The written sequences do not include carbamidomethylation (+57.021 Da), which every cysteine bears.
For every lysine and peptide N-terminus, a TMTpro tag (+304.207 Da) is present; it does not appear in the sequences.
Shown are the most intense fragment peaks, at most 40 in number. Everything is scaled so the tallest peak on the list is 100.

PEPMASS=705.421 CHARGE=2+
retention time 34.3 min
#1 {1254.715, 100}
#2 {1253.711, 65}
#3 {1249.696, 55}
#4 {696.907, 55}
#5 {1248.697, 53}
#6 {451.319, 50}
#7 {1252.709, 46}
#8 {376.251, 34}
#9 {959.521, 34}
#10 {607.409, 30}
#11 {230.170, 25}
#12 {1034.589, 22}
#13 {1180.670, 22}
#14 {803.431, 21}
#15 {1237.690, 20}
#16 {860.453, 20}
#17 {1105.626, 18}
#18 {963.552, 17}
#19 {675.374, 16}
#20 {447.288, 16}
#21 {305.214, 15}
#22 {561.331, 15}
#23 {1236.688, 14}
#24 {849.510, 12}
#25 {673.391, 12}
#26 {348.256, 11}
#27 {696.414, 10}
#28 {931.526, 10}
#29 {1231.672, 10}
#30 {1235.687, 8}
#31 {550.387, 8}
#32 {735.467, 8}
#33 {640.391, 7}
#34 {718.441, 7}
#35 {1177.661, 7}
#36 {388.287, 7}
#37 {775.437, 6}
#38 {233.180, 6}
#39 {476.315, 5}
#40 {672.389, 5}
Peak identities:
451.319: y1
550.387: y2
607.409: y3
735.467: y4
849.510: y5
963.552: y6
1034.589: y7
376.251: b1
447.288: b2
561.331: b3
675.374: b4
803.431: b5
860.453: b6
959.521: b7
718.441: y4-NH3
348.256: a1
775.437: a5
931.526: a7
696.414: precursor-H2O^2+
696.907: precursor-NH3^2+
305.214: whole tag
Peptide candidates:
- AANNQGVK (prob. 0.99)
Formula: C48[13C]14H106N14[15N]4O18
Calculated mass: 1408.8284 Da
Explained intensity: 46%
Backbone bonds with an ion: 7 of 7
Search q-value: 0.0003
Measured neutral mass: 1408.827 Da
Order taken from the database: none

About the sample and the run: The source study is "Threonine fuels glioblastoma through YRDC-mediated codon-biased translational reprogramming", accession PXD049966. The specimen is from Homo sapiens. The study asks how threonine and the tRNA t6A-modifying enzyme YRDC support elevated translation in glioblastoma stem cells. Proteomes of patient-derived glioblastoma stem cells grown in control or threonine-altered medium were compared using multiplexed TMTpro labelling. Conditions of this sample: strain: GSC456; material: glioblastoma stem cells; health: glioblastoma; fraction: 04. Digestion was done with trypsin. Spectra were recorded on Orbitrap Fusion Lumos using HCD fragmentation.